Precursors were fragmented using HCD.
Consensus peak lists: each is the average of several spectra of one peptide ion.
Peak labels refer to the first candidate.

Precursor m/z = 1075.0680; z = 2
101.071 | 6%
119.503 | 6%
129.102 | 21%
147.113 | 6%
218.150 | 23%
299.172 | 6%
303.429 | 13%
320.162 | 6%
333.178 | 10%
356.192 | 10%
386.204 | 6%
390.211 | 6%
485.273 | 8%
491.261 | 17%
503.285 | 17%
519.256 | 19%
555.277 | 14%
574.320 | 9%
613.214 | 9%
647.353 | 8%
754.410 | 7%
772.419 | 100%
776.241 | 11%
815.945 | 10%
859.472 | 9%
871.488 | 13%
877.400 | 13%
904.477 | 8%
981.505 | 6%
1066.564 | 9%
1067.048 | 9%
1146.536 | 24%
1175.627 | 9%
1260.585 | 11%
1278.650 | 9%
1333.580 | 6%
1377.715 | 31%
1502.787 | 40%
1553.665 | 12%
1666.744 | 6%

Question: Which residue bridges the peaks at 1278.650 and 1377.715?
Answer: The gap amounts to 99.065; the matching residue is valine (V) at residue mass 99.068.

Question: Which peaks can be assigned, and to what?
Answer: y1+ +K (147.113), y2+ +A (218.150), y3+ +D (333.178), y5+ +GL (503.285), y6+ +A (574.320), y8+ +PT (772.419), y9+ +V (871.488), y15+ (1502.787), y16++ +K (815.945), b3+ +VAQ (299.172), b4+ +G (356.192), b5+ +Y (519.256), b6+ +K (647.353), b12+ (1278.650), b13+ +V (1377.715), y1-H2O+ (129.102), y5-H2O+ (485.273), y8-H2O+ (754.410), y19-NH3++ (981.505), a5+ (491.261), prec-NH3++ (1066.564), int. PTAGLD (555.277), Q immonium (101.071), prec-NH3++ 13C (1067.048)

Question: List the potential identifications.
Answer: VAQGYKPSGYNIVPTAGLDAK (0.99)

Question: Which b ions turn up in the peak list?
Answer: b3, b4, b5, b6, b12 and b13.

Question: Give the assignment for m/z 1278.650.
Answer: It is b12+ at m/z 1278.650: the first 12 residues (VAQGYKPSGYNI), charge 1+.

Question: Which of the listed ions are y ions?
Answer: y1, y2, y3, y5, y6, y8, y9, y15 and y16.